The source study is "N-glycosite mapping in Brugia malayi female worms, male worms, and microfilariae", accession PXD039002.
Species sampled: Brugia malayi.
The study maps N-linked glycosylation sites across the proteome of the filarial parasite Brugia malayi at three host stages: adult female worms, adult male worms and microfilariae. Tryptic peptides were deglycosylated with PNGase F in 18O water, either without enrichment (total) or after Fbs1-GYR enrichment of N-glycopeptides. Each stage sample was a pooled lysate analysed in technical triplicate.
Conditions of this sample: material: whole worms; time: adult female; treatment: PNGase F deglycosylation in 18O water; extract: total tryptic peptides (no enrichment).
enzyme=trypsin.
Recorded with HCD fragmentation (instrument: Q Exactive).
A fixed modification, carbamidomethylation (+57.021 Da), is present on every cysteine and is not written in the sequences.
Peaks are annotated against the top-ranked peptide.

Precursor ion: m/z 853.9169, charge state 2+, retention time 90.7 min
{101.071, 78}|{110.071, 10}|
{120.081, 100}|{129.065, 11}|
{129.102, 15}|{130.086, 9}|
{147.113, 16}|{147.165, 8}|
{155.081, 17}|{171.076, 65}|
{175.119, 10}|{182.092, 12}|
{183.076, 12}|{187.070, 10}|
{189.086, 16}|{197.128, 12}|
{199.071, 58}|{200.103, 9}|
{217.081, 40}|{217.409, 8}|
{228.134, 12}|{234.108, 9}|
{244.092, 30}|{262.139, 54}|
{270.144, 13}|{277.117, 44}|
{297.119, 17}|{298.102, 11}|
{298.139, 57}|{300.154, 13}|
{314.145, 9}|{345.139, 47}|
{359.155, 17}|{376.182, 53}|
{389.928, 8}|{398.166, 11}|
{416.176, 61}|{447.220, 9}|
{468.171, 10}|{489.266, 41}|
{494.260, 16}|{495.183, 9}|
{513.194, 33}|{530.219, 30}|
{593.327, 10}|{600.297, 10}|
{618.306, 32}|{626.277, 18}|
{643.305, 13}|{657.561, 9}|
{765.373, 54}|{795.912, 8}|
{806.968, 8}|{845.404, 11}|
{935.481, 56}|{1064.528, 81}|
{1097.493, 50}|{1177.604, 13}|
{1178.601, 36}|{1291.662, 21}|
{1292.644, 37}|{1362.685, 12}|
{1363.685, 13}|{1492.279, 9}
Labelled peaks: 147.113 = y1; 262.139 = y2; 376.182 = y3; 489.266 = y4; 618.306 = y5; 765.373 = y6; 935.481 = y8; 1064.528 = y9; 1177.604 = y10; 1362.685 = y12; 217.081 = b2; 345.139 = b3; 416.176 = b4; 530.219 = b5; 643.305 = b6; 129.102 = y1-H2O; 130.086 = y1-NH3; 359.155 = y3-NH3; 600.297 = y5-H2O; 199.071 = b2-H2O; 398.166 = b4-H2O; 513.194 = b5-NH3; 626.277 = b6-NH3; 189.086 = a2; 845.404 = precursor-NH3 2+; 187.070 = int(EG); 200.103 = int(QA); 228.134 = int(NI); 244.092 = int(DQ); 277.117 = int(FE); 300.154 = int(IEG); 314.145 = int(QAN); 447.220 = int(EGLF); 101.071 = imm Q; 120.081 = imm F; 1363.685 = y12 iso1
Sequence: TDQANIEGLFEINDK, confident
Monoisotopic mass: 1705.8159 Da; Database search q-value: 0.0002; Protein match: Vitellogenin domain-containing protein (Bm14109, A0A4E9FEZ1); Species: Brugia malayi; Residues whose order the peaks leave open: T1-D2, G8-L9